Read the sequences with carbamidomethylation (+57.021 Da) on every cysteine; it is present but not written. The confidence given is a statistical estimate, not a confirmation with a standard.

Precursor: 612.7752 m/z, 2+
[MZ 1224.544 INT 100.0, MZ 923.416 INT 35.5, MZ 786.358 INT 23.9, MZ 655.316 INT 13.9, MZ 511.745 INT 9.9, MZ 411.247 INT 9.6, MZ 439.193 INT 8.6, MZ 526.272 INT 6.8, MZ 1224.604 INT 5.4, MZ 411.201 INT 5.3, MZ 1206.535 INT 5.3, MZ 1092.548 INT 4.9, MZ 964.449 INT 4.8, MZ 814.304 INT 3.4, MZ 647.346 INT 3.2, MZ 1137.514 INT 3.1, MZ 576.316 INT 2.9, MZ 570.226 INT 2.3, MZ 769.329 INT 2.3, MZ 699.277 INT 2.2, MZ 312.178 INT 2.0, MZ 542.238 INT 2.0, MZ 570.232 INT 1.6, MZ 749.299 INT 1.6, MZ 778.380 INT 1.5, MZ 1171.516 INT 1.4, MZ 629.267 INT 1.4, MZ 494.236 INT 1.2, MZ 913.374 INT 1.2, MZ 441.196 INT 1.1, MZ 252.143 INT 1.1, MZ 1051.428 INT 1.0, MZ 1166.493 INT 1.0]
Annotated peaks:
mz,ion
312.178,y2
411.247,y3
526.272,y4
655.316,y5
786.358,y6
923.416,y7
511.745,y8^2
1137.514,y9
439.193,b4
570.232,b5
699.277,b6
814.304,b7
913.374,b8
769.329,y6-17
411.201,a4
542.238,a5
1224.544,prec
First choice: SDVHMEDVHR
Probability: 99%
Modified residues: none | Chemical formula: C49H77N17O18S | Calculated mass: 1223.5353 Da | Precursor mass error: +0.4 ppm | From protein: Dihydroxy-acid dehydratase (ilvD, B8H367) | Organism: Caulobacter vibrioides | Order not shown by the fragments: H9-R10

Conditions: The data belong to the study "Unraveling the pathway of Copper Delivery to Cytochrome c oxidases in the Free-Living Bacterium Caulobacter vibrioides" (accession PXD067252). The biological material was derived from Caulobacter vibrioides NA1000. Sample details: strain: NA1000; material: whole cells. Cleaved with trypsin. Analysis was carried out on timsTOF Pro.